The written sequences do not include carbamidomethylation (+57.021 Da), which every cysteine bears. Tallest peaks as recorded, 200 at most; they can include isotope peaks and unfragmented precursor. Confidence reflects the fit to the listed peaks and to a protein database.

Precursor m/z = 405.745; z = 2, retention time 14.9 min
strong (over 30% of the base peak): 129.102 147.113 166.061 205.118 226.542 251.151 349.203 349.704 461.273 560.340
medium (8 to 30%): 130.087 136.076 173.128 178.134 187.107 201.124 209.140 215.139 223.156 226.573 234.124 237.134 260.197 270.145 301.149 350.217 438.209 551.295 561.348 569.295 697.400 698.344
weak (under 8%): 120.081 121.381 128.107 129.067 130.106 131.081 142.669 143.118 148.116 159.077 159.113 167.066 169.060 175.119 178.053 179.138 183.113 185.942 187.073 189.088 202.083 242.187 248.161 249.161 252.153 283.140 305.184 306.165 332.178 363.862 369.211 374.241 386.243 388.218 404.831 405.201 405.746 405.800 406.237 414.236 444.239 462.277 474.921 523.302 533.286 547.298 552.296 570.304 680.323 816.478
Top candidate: LHVSNLK, 99%
PTMs: none
Theoretical neutral mass: 809.4759 Da
Backbone bonds with an ion: 6 of 6
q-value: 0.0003
Source protein: SGNH hydrolase-type esterase domain-containing protein (FOMPIDRAFT_1157607, S8EH10)
Residues: 63-69
Neutral mass: 809.475 Da
Assigned peaks:
- y1+, 147.11
- y2+, 260.20
- y3+, 374.24
- y4+, 461.27
- y5+, 560.34
- y6+, 697.40
- y6++, 349.20
- b2+, 251.15
- b3+, 350.22
- b5+, 551.30
- y1-H2O+, 129.10
- y1-NH3+, 130.09
- y2-H2O+, 242.19
- b5-H2O+, 533.29
- a2+, 223.16
- a5+, 523.30
- precursor++, 405.75
- internal VS-CO, 159.11
- internal VS, 187.11
- internal SN, 202.08
- internal HV-CO, 209.14
- internal HV, 237.13
- internal VSN-H2O, 283.14
- internal VSN, 301.15
- internal VSNL, 414.24
- internal HVSN, 438.21
- y1-H2O+ iso1, 130.11
- y1+ iso1, 148.12
- b2+ iso1, 252.15
- y6++ iso1, 349.70
- y4+ iso1, 462.28
- b5+ iso1, 552.30
- y5+ iso1, 561.35

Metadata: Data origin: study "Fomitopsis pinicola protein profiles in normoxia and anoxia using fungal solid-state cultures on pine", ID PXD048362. The sample comes from Fomitopsis pinicola. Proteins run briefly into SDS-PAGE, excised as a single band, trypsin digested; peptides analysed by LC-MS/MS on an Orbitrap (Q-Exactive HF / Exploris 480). Protease used: trypsin. Which instrument? Orbitrap Exploris 480.